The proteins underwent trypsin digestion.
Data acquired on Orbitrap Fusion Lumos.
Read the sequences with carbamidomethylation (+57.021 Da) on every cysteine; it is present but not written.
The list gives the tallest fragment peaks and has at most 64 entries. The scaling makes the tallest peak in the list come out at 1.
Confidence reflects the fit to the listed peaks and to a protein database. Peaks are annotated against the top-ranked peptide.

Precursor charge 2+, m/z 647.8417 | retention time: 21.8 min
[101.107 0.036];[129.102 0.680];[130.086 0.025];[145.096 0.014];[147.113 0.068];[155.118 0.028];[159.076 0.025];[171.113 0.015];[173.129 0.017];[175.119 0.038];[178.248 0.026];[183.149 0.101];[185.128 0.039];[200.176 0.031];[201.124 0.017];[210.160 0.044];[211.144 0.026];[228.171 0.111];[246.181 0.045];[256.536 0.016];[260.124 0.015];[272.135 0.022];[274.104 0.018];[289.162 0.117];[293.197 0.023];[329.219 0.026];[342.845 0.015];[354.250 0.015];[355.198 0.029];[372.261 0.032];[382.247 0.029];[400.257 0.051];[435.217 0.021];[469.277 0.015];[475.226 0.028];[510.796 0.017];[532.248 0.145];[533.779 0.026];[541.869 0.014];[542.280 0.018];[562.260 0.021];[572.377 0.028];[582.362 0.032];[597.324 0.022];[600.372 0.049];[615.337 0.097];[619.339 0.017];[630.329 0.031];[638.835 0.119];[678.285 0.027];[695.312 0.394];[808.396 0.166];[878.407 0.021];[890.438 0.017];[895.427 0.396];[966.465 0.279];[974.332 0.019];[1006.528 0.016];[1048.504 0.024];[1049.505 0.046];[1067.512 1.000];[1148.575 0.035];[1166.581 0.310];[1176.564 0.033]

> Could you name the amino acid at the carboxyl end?
That is arginine (R).

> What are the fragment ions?
175.119 (y1+ +R) | 289.162 (y2+ +N) | 475.226 (y4+ +GE) | 532.248 (y5+ +G) | 695.312 (y6+ +Y) | 808.396 (y7+ +I) | 895.427 (y8+ +S) | 966.465 (y9+ +A) | 1067.512 (y10+ +T) | 1166.581 (y11+ +V) | 228.171 (b2+ +KV) | 329.219 (b3+ +T) | 400.257 (b4+ +A) | 600.372 (b6+ +SI) | 1006.528 (b10+) | 272.135 (y2-NH3+) | 678.285 (y6-NH3+) | 878.407 (y8-NH3+) | 1049.505 (y10-H2O+) | 1148.575 (y11-H2O+) | 210.160 (b2-H2O+) | 211.144 (b2-NH3+) | 382.247 (b4-H2O+) | 469.277 (b5-H2O+) | 582.362 (b6-H2O+) | 101.107 (a1+) | 200.176 (a2+) | 372.261 (a4+) | 572.377 (a6+) | 638.835 (parent-H2O++) | 159.076 (internal-AS) | 173.129 (internal-VT-CO) | 201.124 (internal-VT) | 260.124 (internal-TAS)

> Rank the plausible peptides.
KVTASIYGGENR [very strong]

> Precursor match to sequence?
The error is +0.9 ppm relative to the theoretical m/z of 647.8411.

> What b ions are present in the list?
b2, b3, b4, b6 and b10.